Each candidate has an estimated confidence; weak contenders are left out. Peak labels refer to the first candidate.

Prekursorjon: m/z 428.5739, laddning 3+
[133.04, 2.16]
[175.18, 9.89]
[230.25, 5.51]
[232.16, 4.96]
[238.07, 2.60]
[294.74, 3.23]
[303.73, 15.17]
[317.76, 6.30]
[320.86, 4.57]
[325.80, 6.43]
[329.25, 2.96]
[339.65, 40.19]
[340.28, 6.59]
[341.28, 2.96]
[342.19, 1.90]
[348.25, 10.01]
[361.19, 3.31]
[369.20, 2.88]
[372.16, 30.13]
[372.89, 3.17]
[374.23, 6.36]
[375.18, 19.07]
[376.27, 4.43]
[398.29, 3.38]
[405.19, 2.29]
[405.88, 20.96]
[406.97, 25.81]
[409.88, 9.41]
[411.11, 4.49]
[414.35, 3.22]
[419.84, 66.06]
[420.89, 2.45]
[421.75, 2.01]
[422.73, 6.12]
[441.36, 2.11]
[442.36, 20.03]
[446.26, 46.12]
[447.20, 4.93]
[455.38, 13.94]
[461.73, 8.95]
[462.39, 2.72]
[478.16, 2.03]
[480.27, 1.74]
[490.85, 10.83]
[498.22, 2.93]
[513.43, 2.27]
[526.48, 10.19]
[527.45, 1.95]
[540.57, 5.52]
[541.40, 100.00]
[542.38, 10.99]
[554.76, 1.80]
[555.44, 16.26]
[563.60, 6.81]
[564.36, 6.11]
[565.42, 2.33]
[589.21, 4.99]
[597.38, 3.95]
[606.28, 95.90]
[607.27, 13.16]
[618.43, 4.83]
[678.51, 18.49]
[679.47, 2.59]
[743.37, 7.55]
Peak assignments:
ion	m/z
y1	175.18
y3	375.18
y4	446.26
y5	606.28
y5²⁺	303.73
y6	743.37
y6²⁺	372.16
b1	329.25
b2	442.36
b3	541.40
b4	678.51
b4²⁺	339.65
b5²⁺	419.84
b6²⁺	455.38
b7²⁺	490.85
b8²⁺	555.44
a2	414.35
a3	513.43
y3 M+1	376.27
y4 M+1	447.20
b3 M+1	542.38
y5 M+1	607.27
b4 M+1	679.47
Shortlist:
  [TMT6plex]-VIVHC[Carbamidomethyl]AAER, probability 0.99
Modifications: a TMT 6/10/11-plex tag on the N-terminus and carbamidomethylation on C5 | Precursor error: -1.6 ppm | Matched intensity: 72% | Bonds covered: 8 of 8 | Protein: Methionine adenosyltransferase 2 subunit beta (MAT2B, Q9NZL9) | Taxon: Homo sapiens | Termini: one end was not made by the enzyme

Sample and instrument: Taxon: Homo sapiens. Sample details: fraction: 2. Proteolysis: trypsin. Instrument used: Orbitrap Fusion Lumos. Fragmentation used: CID. Fragments were measured at unit resolution, so match them within 0.5 m/z.